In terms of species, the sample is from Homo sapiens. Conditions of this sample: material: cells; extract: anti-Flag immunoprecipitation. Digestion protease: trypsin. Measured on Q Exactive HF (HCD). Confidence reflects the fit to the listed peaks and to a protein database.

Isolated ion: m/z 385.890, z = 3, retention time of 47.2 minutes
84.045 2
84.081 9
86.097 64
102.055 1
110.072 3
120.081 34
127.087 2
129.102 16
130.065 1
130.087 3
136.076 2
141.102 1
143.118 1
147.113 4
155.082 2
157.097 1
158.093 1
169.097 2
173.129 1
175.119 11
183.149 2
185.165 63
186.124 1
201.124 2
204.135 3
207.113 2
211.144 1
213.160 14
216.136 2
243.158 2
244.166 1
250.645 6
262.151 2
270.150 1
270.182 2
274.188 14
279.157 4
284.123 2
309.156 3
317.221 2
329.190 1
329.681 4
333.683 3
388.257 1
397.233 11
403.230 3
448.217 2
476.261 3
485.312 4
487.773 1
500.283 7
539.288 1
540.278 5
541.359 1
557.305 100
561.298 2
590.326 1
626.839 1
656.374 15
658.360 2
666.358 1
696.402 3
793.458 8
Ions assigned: y1 (147.113) | y2 (204.135) | y3 (317.221) | y4 (388.257) | y5 (485.312) | y5++ (243.158) | y7 (696.402) | y8 (793.458) | y8++ (397.233) | b5 (557.305) | b5++ (279.157) | y1-H2O (129.102) | y1-NH3 (130.087) | y2-H2O (186.124) | b5-H2O (539.288) | b5-NH3 (540.278) | b5-H2O++ (270.150) | a2 (207.113) | internal PA-CO (141.102) | internal PA (169.097) | internal SK (216.136) | internal PPN (309.156) | K-NH3 immonium (84.081) | L/I immonium (86.097) | F immonium (120.081)
Rank 1: FSKPPNPALGK (high)
Calculated monoisotopic mass: 1154.6448 Da
Bonds covered: 8 of 10
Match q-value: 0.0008
Protein: Zinc finger CCCH domain-containing protein 8 (ZC3H8, Q8N5P1)
Peptide ends: one end was not made by the enzyme
Order not shown by the fragments: F1-K3